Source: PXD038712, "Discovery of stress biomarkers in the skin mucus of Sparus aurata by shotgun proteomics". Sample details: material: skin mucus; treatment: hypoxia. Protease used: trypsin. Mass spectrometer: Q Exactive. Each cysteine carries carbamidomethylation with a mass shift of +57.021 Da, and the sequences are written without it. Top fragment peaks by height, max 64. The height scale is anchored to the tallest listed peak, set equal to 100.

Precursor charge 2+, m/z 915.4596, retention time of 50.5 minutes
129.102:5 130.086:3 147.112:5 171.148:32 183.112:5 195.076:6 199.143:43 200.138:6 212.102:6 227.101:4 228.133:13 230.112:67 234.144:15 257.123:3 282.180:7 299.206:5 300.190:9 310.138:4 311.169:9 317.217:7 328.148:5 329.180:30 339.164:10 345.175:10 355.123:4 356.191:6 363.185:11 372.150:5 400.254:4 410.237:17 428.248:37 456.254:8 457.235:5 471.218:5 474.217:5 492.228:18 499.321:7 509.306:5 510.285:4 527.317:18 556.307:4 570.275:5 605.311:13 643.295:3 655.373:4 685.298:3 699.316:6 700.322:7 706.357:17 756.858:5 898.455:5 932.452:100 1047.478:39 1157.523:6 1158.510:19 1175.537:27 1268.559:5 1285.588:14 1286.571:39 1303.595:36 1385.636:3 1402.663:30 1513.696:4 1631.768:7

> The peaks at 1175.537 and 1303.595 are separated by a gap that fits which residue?
The interval measures 128.058 and matches glutamine (Q), residue mass 128.059.

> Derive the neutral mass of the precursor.
Neutral mass = 2 × (m/z − 1.00728) = 1828.905 Da.

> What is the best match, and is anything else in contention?
VVTQVQQDPETLEESK
Estimated confidence: confident, 99%
Other possibilities: none in contention

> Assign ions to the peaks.
129.102 y1-H2O
130.086 y1-NH3
147.112 y1
171.148 a2
199.143 b2
200.138 internal QV-CO
212.102 internal TQ-H2O
227.101 internal PE
228.133 internal QV
230.112 internal TQ
234.144 y2
257.123 internal QQ
282.180 b3-H2O
300.190 b3
310.138 internal PET-H2O
311.169 internal VTQ-H2O
328.148 internal PET
329.180 internal VTQ
345.175 y3-H2O
356.191 internal QVQ
363.185 y3
372.150 internal QQD
400.254 a4
410.237 b4-H2O
428.248 b4
457.235 internal TQVQ
471.218 internal VQQD
474.217 y4-H2O
492.228 y4
499.321 a5
509.306 b5-H2O
510.285 b5-NH3
527.317 b5
570.275 internal PETLE
605.311 y5
643.295 y11-H2O^2+
655.373 b6
699.316 internal PETLEE
706.357 y6
756.858 y13-H2O^2+
898.455 b8
932.452 y8
1047.478 y9
1157.523 y10-H2O
1158.510 y10-NH3
1175.537 y10
1285.588 y11-H2O
1286.571 y11-NH3
1303.595 y11
1385.636 y12-NH3
1402.663 y12
1513.696 y13-NH3
1631.768 y14